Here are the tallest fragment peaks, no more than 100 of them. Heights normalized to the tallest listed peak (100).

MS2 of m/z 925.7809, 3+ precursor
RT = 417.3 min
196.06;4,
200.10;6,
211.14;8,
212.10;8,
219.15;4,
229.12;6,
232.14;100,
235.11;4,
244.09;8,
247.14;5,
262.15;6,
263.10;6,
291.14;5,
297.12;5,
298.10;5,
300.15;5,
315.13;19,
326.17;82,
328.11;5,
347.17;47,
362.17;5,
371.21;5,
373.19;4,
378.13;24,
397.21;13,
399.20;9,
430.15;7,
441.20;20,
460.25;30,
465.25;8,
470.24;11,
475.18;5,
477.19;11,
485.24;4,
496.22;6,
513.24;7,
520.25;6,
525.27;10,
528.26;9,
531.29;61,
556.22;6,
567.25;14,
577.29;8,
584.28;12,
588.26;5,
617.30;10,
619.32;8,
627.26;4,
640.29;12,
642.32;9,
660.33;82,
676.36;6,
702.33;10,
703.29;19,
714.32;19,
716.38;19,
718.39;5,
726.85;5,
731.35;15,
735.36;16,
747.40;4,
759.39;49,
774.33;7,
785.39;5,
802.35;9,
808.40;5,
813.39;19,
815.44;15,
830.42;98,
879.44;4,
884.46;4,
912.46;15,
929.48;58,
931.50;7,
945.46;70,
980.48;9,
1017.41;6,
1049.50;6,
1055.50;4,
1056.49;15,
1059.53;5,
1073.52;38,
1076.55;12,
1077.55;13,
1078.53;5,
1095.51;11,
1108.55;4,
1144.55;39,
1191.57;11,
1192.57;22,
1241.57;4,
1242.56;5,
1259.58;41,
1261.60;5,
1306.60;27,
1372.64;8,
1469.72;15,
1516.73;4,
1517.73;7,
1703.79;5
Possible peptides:
* NPPGFAFVVFDDPLDAQDAVEALDGR (near certain, 99%)
Mass error: +0.8 ppm
Explained intensity: 78%
Bonds covered: 18 of 25
Protein: RRM domain-containing protein (TRIADDRAFT_64092, B3S183)
Protein positions: 39-64
Neutral mass: 2774.321 Da
Order taken from the database: N1-P2, P3-F5, P13-L14, D18-A19, G25-R26
Fragment annotation: {"y2": 232.14, "y3": 347.17, "y4": 460.25, "y5": 531.29, "y6": 660.33, "y7": 759.39, "y9": 945.46, "y10": 1073.52, "y11": 1144.55, "y12": 1259.58, "y14": 1469.72, "y14(2+)": 735.36, "b2": 212.10, "b5": 513.24, "b6": 584.28, "b7": 731.35, "b9": 929.48, "b10": 1076.55, "b11": 1191.57, "b12": 1306.60, "b14": 1516.73, "y6-H2O": 642.32, "y10-H2O": 1055.50, "y10-NH3": 1056.49, "y10-H2O(2+)": 528.26, "y12-H2O": 1241.57, "y12-NH3": 1242.56, "y14-NH3(2+)": 726.85, "b3-H2O": 291.14, "b5-NH3": 496.22, "b6-NH3": 567.25, "b7-NH3": 714.32, "b8-NH3": 813.39, "b9-NH3": 912.46, "b10-NH3": 1059.53, "AQ internal": 200.10, "PL internal": 211.14, "FV-CO internal": 219.15, "LD internal": 229.12, "FD-CO internal": 235.11, "QD internal": 244.09, "FV internal": 247.14, "FD internal": 263.10, "LDA internal": 300.15, "DAQ internal": 315.13, "DPL internal": 326.17, "DDP internal": 328.11, "VFD internal": 362.17, "PGFA internal": 373.19, "FDD internal": 378.13, "PLDA internal": 397.21, "PPGF internal": 399.20, "DAQD internal": 430.15, "DDPL internal": 441.20, "FAFV internal": 465.25, "PPGFA internal": 470.24, "FDDP internal": 475.18, "VFDD internal": 477.19, "PGFAF internal": 520.25, "PLDAQ internal": 525.27, "PPGFAF internal": 617.30, "PGFAFV internal": 619.32, "PLDAQD internal": 640.29, "b10 M+1": 1077.55, "b14 M+1": 1517.73}

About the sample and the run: Taxonomy: Trichoplax sp. H2. Proteolysis: trypsin. MS instrument: Q Exactive | fragmentation: HCD.